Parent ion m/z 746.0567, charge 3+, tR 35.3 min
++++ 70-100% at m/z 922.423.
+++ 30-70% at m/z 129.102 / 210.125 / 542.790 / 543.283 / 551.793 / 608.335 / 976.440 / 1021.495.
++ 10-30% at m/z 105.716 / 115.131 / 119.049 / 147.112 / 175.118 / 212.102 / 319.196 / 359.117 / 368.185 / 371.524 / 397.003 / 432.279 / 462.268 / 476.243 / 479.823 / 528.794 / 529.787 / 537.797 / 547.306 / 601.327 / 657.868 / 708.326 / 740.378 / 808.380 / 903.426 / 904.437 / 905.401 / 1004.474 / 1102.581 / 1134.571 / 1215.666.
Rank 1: KGYLKEPNTAIVNTC[Carbamidomethyl]DLTAK
ID confidence: 0.90
Modifications: carbamidomethylation on C15
Theoretical neutral mass: 2235.1569 Da
Measured neutral mass: 2235.148 Da
Order not shown by the fragments: K1-L4, K5-A10, T14-C15, T18-A19
Assignments:
m/z 129.102: y1-H2O
m/z 147.112: y1
m/z 212.102: internal-PN
m/z 319.196: y3
m/z 432.279: y4
m/z 462.268: b4
m/z 542.790: b10-H2O++
m/z 543.283: b10-NH3++
m/z 547.306: y5
m/z 551.793: b10++
m/z 608.335: b11++
m/z 657.868: b12++
m/z 740.378: prec-NH3+++
m/z 808.380: y7
m/z 905.401: y8-NH3
m/z 922.423: y8
m/z 1004.474: y9-NH3
m/z 1021.495: y9
m/z 1102.581: b10
m/z 1134.571: y10
m/z 1215.666: b11

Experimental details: Sampled organism(s): Actinia fragacea. Recorded for this sample: extract: SDT buffer protein extract, trypsin digest. The sample was digested using trypsin. The data come from Q Exactive HF.